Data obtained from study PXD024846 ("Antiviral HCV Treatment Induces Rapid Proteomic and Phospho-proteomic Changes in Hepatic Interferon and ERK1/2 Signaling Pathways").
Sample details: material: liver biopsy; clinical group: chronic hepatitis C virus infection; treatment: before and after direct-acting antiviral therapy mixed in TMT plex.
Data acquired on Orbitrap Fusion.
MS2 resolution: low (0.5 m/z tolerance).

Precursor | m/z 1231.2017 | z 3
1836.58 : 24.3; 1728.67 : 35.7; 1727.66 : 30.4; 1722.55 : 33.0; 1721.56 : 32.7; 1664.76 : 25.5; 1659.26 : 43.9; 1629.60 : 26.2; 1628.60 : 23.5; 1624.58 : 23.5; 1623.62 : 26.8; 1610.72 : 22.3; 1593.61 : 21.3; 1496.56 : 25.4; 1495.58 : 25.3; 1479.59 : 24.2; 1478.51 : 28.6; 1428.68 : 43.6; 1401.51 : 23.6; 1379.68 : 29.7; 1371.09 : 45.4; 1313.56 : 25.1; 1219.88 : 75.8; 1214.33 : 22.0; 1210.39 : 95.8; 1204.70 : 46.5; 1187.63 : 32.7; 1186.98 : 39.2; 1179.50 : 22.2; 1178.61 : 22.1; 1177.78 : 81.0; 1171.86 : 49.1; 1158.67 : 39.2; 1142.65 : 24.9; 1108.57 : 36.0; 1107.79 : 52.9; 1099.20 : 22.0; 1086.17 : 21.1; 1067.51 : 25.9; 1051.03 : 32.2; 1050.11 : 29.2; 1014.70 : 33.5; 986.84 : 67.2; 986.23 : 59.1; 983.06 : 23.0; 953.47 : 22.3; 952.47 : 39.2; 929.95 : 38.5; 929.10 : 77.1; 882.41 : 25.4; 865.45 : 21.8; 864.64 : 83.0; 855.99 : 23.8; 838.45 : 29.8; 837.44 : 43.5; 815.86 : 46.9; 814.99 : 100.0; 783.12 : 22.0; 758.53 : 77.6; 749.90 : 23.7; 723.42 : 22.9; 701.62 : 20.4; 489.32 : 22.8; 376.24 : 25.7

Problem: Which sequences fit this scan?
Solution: [+229.1629]-EGHSLEM[+15.9949]ENENLVENGADS[+79.9663]DEDDNSFLK[+229.1629]
Chance of being right: 0.99
Other contenders: nothing close

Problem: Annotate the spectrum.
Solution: 814.99 b12(2+), 1210.39 y19(2+), 864.64 b13(2+), 758.53 b11(2+), 929.10 b14(2+), 986.23 b15(2+), 1107.79 b18(2+), 837.44 y5, 952.47 y6, 1158.67 b8, 1728.67 b13+i, 1014.70 b16(2+), 1722.55 y13+i, 1721.56 y13, 1727.66 b13, 838.45 y5+i, 1050.11 b17(2+), 1478.51 y10, 1623.62 y13-98, 1629.60 y26-18(2+), 1067.51 y7, 376.24 y1, 1664.76 y12, 882.41 b6, 1496.56 y11-98+i, 1495.58 y11-98, 1401.51 b10, 1624.58 y13-98+i, 1628.60 b12, 983.06 y15(2+), 723.42 y4, 489.32 y2, 1610.72 b12-18, 953.47 y6+i, 1179.50 y8-17, 1593.61 y11, 701.62 b10(2+)

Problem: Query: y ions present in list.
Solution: y1, y2, y4, y5, y6, y7, y10, y11, y12, y13, y15 and y19.

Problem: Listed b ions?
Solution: b6, b8, b10, b11, b12, b13, b14, b15, b16, b17 and b18.

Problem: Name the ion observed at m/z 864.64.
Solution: m/z 864.64 is due to b13(2+), that is, the first 13 residues (EGHSLEMENENLV), charge 2+.

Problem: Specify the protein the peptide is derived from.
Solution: LIM domain and actin-binding protein 1 (LIMA1, Q9UHB6), residues 668 to 695.